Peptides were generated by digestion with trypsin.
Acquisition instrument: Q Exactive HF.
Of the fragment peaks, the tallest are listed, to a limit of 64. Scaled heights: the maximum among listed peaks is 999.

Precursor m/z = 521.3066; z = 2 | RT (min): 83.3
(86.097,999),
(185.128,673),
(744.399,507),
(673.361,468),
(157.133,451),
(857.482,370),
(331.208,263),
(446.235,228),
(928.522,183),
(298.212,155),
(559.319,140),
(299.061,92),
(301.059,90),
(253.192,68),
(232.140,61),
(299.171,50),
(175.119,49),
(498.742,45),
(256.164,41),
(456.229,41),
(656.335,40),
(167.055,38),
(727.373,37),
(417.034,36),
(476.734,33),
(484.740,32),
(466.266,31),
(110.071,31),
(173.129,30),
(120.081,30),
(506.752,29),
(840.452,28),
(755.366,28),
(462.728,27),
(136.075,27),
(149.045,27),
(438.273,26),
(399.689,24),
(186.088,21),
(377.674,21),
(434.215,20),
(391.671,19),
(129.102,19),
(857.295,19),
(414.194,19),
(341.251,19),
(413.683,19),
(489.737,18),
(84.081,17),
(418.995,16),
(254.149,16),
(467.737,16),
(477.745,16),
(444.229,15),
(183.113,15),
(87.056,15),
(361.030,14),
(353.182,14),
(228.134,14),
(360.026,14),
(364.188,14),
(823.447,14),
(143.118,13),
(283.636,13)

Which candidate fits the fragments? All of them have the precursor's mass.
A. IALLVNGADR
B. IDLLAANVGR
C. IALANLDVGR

Candidate C: IALANLDVGR.

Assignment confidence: very strong
Identified fragments: 86.097 is imm(L/I) | 87.056 is imm(N) | 157.133 is a2 | 175.119 is y1 | 185.128 is b2 | 186.088 is internal-AN | 228.134 is internal-NL | 232.140 is y2 | 256.164 is internal-ALA | 298.212 is b3 | 299.171 is internal-LAN | 331.208 is y3 | 364.188 is y7-NH3(2+) | 446.235 is y4 | 466.266 is b5-NH3 | 559.319 is y5 | 656.335 is y6-NH3 | 673.361 is y6 | 727.373 is y7-NH3 | 744.399 is y7 | 840.452 is y8-NH3 | 857.482 is y8 | 928.522 is y9